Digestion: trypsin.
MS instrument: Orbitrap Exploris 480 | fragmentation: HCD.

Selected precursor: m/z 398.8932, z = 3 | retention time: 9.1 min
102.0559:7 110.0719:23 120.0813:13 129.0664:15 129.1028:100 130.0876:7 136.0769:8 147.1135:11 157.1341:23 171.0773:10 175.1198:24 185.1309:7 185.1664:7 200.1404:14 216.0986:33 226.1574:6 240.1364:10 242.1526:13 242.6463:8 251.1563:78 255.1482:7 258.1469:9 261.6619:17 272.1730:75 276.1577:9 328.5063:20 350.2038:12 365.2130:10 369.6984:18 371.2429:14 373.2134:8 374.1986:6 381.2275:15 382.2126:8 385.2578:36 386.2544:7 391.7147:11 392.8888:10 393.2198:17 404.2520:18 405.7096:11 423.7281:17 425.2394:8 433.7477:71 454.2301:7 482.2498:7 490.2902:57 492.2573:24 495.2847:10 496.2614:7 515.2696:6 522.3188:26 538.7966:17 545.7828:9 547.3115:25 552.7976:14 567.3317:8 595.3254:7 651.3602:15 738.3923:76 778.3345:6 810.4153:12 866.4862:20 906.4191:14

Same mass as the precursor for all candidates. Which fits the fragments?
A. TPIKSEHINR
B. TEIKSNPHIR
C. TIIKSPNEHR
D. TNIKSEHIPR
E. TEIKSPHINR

D (TNIKSEHIPR). Count of matched b and y ions: 2 for A, 5 for B, 2 for C, 15 for D and 2 for E.

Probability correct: 99%
What each peak is: 102.0559: Imm-E, 110.0719: Imm-H, 175.1198: y1, 216.0986: b2, 255.1482: y2-NH3, 261.6619: y4²⁺, 272.1730: y2, 365.2130: y9³⁺, 369.6984: y6²⁺, 385.2578: y3, 392.8888: p-H2O³⁺, 393.2198: p-NH3³⁺, 405.7096: b7²⁺, 433.7477: y7²⁺, 490.2902: y8²⁺, 522.3188: y4, 538.7966: y9-NH3²⁺, 547.3115: y9²⁺, 651.3602: y5, 738.3923: y6, 810.4153: b7, 866.4862: y7